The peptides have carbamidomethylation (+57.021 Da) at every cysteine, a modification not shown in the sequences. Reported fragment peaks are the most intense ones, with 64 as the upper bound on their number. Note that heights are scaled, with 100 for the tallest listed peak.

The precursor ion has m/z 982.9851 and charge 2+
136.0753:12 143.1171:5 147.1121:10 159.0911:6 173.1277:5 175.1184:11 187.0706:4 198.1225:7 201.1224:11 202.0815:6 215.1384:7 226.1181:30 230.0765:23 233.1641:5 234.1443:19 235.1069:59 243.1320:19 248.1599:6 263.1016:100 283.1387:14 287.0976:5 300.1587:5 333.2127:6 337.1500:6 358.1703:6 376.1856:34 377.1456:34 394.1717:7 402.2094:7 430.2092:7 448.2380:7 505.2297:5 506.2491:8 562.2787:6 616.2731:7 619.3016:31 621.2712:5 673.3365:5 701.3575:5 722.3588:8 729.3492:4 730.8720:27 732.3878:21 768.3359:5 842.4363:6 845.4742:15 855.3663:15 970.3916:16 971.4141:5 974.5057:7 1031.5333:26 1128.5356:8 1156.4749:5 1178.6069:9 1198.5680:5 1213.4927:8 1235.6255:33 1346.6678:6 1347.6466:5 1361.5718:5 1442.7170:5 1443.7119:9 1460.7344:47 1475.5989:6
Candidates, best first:
- DFLEPQGFGELLGNDVSK (firm)
Modifications: none; Calculated mass: 1963.9527 Da; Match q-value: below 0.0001; From protein: Isochorismatase-like domain-containing protein (PTTT1_LOCUS8311, A0A8J9X1Y0); Protein positions: 2-19; Observed mass: 1963.956 Da; Order not fixed by the main ion series: D1-F2, P5-Q6
Marked peaks:
136.0753 12 unassigned
143.1171 5 unassigned
147.1121 10 y1
159.0911 6 unassigned
173.1277 5 unassigned
175.1184 11 unassigned
187.0706 4 int GE
198.1225 7 int PQ-CO
201.1224 11 unassigned
202.0815 6 unassigned
215.1384 7 int LE-CO
226.1181 30 int PQ
230.0765 23 unassigned
233.1641 5 unassigned
234.1443 19 y2
235.1069 59 a2
243.1320 19 int LE
248.1599 6 unassigned
263.1016 100 b2
283.1387 14 int PQG
287.0976 5 int GND
300.1587 5 unassigned
333.2127 6 y3
337.1500 6 unassigned
358.1703 6 b3-H2O
376.1856 34 b3
377.1456 34 unassigned
394.1717 7 unassigned
402.2094 7 unassigned
430.2092 7 int PQGF
448.2380 7 y4
505.2297 5 b4
506.2491 8 unassigned
562.2787 6 y5
616.2731 7 int PQGFGE
619.3016 31 y6
621.2712 5 unassigned
673.3365 5 y13-H2O²⁺
701.3575 5 unassigned
722.3588 8 y14-NH3²⁺
729.3492 4 unassigned
730.8720 27 y14²⁺
732.3878 21 y7
768.3359 5 unassigned
842.4363 6 unassigned
845.4742 15 y8
855.3663 15 unassigned
970.3916 16 unassigned
971.4141 5 unassigned
974.5057 7 y9
1031.5333 26 y10
1128.5356 8 unassigned
1156.4749 5 unassigned
1178.6069 9 y11
1198.5680 5 unassigned
1213.4927 8 unassigned
1235.6255 33 y12
1346.6678 6 b12
1347.6466 5 unassigned
1361.5718 5 unassigned
1442.7170 5 y14-H2O
1443.7119 9 y14-NH3
1460.7344 47 y14
1475.5989 6 unassigned
Further peaks fit a co-eluting peptide: NDFIDFGWDSFDEETK [z=2] - 230.0765 b2 | 248.1599 y2 | 377.1456 b3 | 621.2712 y5 | 768.3359 y6 | 855.3663 y7 | 970.3916 y8 | 1156.4749 y9 | 1213.4927 y10 | 1475.5989 y12

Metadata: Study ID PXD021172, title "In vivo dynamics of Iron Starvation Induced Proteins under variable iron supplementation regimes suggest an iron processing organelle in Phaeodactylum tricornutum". Biological source: Phaeodactylum tricornutum. Sample details: material: cells. The proteins were cleaved with trypsin. The spectra were recorded on Q Exactive Plus.